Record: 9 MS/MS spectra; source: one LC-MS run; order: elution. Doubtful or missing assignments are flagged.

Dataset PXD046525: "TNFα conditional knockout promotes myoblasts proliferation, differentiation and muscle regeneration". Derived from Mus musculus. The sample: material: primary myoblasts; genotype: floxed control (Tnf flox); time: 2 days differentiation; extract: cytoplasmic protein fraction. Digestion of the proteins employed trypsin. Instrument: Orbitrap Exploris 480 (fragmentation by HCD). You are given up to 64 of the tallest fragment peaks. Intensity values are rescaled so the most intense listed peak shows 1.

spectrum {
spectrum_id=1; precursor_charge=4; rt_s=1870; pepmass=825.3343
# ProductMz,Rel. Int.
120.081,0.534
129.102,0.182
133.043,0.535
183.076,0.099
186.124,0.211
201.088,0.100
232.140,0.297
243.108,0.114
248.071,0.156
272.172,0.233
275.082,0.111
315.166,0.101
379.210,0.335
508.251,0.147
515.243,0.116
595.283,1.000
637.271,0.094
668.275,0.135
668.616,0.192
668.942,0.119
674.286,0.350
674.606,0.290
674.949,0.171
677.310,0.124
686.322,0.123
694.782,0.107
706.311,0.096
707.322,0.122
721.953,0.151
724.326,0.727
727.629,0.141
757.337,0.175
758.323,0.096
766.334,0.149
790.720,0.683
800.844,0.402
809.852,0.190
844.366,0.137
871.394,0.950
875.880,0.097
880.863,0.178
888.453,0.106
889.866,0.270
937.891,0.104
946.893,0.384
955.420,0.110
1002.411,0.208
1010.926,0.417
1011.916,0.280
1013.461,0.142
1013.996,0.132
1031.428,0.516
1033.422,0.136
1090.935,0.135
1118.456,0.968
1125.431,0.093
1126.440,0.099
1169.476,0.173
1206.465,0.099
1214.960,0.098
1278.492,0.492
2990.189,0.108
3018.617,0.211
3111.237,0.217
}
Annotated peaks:
* 120.081 = imm(F)
* 133.043 = imm(C(cam))
* 183.076 = b(2)-H2O
* 186.124 = int GK
* 201.088 = b(2)
* 232.140 = y(2)
* 243.108 = int NQ
* 248.071 = int C[Carbamidomethyl]S
* 275.082 = int C[Carbamidomethyl]N
* 315.166 = int EGK
* 379.210 = y(3)
* 508.251 = y(4)
* 515.243 = b(5)
* 595.283 = y(5)
* 674.286 = b(18)^3+
* 677.310 = b(13)-H2O^2+
* 686.322 = b(13)^2+
* 694.782 = y(11)-H2O^2+
* 706.311 = y(6)-H2O
* 724.326 = y(6)
* 727.629 = b(19)^3+
* 757.337 = b(14)-H2O^2+
* 766.334 = b(14)^2+
* 800.844 = b(15)-H2O^2+
* 809.852 = b(15)^2+
* 871.394 = y(7)
* 880.863 = b(16)-H2O^2+
* 889.866 = b(16)^2+
* 937.891 = b(17)-H2O^2+
* 946.893 = b(17)^2+
* 955.420 = b(9)-NH3
* 1002.411 = b(18)-NH3^2+
* 1010.926 = b(18)^2+
* 1031.428 = y(8)
* 1033.422 = y(26)^3+
* 1090.935 = b(19)^2+
* 1118.456 = y(9)
* 1125.431 = b(20)-H2O^2+
* 1126.440 = y(18)-H2O^2+
* 1278.492 = y(10)
Match: EAEGKPLC[Carbamidomethyl]SGRGEC[Carbamidomethyl]SC[Carbamidomethyl]NQC[Carbamidomethyl]SC[Carbamidomethyl]FESEFGR
Reliability: high
Not ruled out: n/a
Theoretical neutral mass: 3297.3002 Da; Bonds covered: 16 of 27; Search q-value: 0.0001; Measured neutral mass: 3297.308 Da; Order not shown by the fragments: E1-A2, E3-K5, P6-E13, G27-R28

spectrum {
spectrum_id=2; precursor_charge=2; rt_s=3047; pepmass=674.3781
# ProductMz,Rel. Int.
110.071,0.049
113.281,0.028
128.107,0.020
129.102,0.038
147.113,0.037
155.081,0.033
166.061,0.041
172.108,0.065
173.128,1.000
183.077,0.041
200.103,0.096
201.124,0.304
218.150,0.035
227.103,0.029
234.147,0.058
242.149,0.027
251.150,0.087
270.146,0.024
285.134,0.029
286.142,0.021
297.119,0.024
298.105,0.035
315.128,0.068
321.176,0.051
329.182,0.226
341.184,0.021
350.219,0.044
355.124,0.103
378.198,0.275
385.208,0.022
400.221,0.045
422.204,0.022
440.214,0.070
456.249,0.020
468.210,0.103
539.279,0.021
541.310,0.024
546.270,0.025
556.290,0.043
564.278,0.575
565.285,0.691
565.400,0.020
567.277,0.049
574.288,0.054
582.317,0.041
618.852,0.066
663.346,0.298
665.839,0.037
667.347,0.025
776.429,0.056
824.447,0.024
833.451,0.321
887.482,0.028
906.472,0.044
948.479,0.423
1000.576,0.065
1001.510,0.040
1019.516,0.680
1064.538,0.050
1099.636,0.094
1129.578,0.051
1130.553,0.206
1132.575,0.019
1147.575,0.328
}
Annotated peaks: none made
Match: none found
Measured neutral mass: 1346.742 Da
A peptide near this m/z would explain some peaks: SIQADGLVWGSSK/2 at m/z 674.35, with y(1) 147.113, b(2) 201.124, y(2) 234.147, y(3) 321.176, b(3) 329.182, y(4) 378.198, b(4) 400.221, y(5) 564.278, y(6) 663.346, y(7) 776.429, y(8) 833.451, y(9) 948.479, y(10) 1019.516, y(11) 1147.575

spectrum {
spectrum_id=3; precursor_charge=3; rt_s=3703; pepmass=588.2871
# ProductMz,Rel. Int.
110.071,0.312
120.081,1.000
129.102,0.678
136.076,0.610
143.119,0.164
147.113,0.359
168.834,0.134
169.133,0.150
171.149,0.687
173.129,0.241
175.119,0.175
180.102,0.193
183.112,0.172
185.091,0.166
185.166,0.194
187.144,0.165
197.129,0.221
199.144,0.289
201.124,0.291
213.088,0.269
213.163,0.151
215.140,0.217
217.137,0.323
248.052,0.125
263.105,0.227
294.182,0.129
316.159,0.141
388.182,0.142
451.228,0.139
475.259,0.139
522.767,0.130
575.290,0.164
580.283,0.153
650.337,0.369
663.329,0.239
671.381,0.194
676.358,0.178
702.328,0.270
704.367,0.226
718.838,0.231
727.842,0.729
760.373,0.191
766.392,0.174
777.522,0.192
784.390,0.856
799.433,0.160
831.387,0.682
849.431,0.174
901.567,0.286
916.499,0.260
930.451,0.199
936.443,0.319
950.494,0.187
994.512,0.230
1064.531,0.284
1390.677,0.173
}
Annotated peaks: none made
Match: none found
Measured neutral mass: 1761.839 Da

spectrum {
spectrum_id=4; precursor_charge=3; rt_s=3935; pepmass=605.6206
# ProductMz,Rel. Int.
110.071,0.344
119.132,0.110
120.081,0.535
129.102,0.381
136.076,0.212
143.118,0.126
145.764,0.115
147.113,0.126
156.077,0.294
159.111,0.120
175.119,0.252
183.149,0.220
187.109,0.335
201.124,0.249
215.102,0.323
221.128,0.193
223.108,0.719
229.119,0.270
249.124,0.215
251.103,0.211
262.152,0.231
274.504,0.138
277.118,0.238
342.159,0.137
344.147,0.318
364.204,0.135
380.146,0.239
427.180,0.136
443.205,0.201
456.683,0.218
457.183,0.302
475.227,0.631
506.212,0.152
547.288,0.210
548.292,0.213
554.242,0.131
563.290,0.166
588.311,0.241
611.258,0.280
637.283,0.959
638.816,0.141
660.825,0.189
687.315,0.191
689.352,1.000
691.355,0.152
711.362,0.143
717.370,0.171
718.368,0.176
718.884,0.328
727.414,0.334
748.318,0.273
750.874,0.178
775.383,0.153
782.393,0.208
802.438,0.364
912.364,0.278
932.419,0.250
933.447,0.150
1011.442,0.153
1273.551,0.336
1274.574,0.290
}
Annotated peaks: none made
Match: no reliable match
Measured neutral mass: 1813.840 Da

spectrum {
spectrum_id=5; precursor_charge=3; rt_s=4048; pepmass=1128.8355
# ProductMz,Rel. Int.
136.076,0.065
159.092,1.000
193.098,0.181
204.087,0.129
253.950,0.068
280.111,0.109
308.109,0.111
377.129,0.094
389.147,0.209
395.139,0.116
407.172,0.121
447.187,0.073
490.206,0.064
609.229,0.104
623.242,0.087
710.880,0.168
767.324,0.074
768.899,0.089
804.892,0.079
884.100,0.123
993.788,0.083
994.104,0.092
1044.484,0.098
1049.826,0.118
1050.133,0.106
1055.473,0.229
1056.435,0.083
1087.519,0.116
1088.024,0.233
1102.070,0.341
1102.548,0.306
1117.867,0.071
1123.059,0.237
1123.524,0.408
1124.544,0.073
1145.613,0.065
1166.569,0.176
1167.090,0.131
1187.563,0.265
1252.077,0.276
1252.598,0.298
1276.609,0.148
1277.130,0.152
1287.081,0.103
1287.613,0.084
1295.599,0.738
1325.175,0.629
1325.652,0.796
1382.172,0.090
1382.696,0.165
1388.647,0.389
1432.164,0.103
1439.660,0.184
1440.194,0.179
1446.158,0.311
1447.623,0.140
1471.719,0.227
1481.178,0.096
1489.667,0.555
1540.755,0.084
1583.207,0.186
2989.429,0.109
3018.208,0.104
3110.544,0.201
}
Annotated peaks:
* 136.076 = imm(Y)
* 159.092 = imm(W)
* 193.098 = a(2)
* 389.147 = int WSD
* 407.172 = b(3)
* 609.229 = b(5)
* 710.880 = y(11)^2+
* 1055.473 = y(26)^3+
* 1087.519 = y(18)^2+
* 1088.024 = y(18)^2+ iso1
* 1187.563 = y(20)^2+
* 1252.077 = y(21)^2+
* 1287.081 = y(22)-NH3^2+
* 1295.599 = y(22)^2+
* 1388.647 = y(23)^2+
* 1446.158 = y(24)^2+
* 1489.667 = y(25)^2+
Match: GYWSDWSEEASGTTYEDRPSRPPSFWYK
Reliability: fairly high
Not ruled out: n/a
Theoretical neutral mass: 3383.4796 Da; Bonds covered: 9 of 27; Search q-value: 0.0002; Measured neutral mass: 3383.485 Da; Order not shown by the fragments: G1-Y2, E9-A10, S11-D17, R18-K28

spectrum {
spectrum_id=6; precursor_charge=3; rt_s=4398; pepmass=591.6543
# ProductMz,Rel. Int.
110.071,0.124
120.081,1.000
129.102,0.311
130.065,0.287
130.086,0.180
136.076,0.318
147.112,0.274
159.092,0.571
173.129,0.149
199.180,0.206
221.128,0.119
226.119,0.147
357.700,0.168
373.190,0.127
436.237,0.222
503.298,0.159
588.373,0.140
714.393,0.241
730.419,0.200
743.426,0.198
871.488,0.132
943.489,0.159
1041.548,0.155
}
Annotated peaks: none made
Match: no reliable match
Measured neutral mass: 1771.941 Da

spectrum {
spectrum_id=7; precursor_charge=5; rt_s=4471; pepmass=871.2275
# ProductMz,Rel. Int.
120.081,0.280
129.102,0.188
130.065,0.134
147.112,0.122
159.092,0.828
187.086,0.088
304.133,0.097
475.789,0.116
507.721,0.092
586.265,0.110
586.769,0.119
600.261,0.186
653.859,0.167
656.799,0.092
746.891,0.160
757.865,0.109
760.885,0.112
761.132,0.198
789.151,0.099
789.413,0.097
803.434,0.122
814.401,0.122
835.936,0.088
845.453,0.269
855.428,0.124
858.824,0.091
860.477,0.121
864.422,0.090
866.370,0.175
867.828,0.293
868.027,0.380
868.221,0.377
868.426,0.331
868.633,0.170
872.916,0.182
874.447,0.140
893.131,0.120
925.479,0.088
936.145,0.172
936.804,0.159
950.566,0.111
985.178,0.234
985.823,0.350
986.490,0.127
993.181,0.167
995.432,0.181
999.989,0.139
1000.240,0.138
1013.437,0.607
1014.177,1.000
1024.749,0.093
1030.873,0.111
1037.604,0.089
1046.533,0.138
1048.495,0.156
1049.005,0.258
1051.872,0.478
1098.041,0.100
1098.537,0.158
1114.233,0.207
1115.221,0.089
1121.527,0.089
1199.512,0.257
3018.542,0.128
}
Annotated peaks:
* 120.081 = imm(F)
* 129.102 = y(1)-H2O
* 147.112 = y(1)
* 159.092 = imm(W)
* 586.265 = int PQC[Carbamidomethyl]TV
* 600.261 = b(9)^2+
* 653.859 = y(11)^2+
* 656.799 = b(10)^2+
* 746.891 = y(13)^2+
* 803.434 = y(14)^2+
* 845.453 = y(7)
* 866.370 = b(7)
* 867.828 = precursor-NH3^5+
* 868.027 = precursor-NH3^5+ iso1
* 868.221 = precursor-NH3^5+ iso2
* 868.426 = precursor-NH3^5+ iso3
* 893.131 = y(23)^3+
* 936.145 = y(24)^3+
* 985.178 = y(25)^3+
* 995.432 = b(8)-H2O
* 1013.437 = b(8)
* 1014.177 = y(26)^3+
* 1051.872 = y(27)^3+
* 1199.512 = b(9)
Match: EQVHEDQFWLSFEGRPM[Oxidation]EDKELLGEYGLKPQC[Carbamidomethyl]TVIK
Reliability: fairly high
Not ruled out: n/a
Theoretical neutral mass: 4351.0929 Da; Bonds covered: 12 of 35; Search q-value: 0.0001; Measured neutral mass: 4351.101 Da; Order not shown by the fragments: E1-Q7, G14-L22, G24-E25, Y26-K29, P30-I35

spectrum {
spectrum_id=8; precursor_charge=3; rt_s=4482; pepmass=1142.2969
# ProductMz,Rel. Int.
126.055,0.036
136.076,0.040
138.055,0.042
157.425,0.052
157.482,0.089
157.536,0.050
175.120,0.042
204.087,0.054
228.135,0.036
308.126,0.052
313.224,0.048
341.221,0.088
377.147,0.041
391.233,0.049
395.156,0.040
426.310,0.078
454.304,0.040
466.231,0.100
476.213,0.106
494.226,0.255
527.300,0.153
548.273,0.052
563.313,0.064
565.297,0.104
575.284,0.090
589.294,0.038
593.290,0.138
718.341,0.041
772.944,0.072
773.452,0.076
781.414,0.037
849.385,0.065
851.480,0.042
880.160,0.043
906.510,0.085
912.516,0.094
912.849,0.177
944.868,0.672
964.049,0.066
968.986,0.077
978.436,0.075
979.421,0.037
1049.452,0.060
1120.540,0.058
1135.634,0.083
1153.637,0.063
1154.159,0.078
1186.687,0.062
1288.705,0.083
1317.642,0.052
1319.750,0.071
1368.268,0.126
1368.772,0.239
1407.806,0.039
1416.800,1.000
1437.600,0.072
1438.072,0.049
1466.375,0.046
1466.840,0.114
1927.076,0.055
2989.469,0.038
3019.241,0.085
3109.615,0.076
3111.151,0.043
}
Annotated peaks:
* 136.076 = imm(Y)
* 308.126 = int SGY
* 391.233 = int VPPP
* 395.156 = int SSGY
* 466.231 = a(5)
* 476.213 = b(5)-H2O
* 494.226 = b(5)
* 527.300 = y(4)
* 565.297 = a(6)
* 575.284 = b(6)-H2O
* 593.290 = b(6)
* 851.480 = y(17)^2+
* 906.510 = y(18)-H2O^2+
* 964.049 = y(19)^2+
* 1135.634 = y(22)^2+
* 1288.705 = y(13)
* 1319.750 = y(26)^2+
* 1368.268 = y(27)^2+
* 1368.772 = y(27)^2+ iso1
* 1407.806 = y(28)-H2O^2+
* 1416.800 = y(14)
* 1927.076 = y(19)
Match: VSSGYVPPPVATPFVPKPSTKPAPGGTAPLPPWK
Reliability: fairly high
Not ruled out: n/a
Theoretical neutral mass: 3423.8595 Da; Bonds covered: 10 of 33; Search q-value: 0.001; Measured neutral mass: 3423.869 Da; Order not shown by the fragments: V1-Y5, P9-T12, P13-V15, P16-K17, P18-T20, P22-L30, P31-K34

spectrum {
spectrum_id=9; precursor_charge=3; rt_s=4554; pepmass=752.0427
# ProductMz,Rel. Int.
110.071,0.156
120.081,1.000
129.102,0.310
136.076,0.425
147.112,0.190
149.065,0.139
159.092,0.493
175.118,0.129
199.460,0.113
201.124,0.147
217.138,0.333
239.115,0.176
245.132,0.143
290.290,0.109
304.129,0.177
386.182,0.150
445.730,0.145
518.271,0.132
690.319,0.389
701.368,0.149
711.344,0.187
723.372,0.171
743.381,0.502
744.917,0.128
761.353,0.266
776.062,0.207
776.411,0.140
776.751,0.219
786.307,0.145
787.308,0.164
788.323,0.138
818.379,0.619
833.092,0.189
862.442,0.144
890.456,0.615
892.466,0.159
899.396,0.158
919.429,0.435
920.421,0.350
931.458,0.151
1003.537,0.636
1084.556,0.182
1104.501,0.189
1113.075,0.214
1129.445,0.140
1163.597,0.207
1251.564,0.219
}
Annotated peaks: none made
Match: unidentified
Measured neutral mass: 2253.106 Da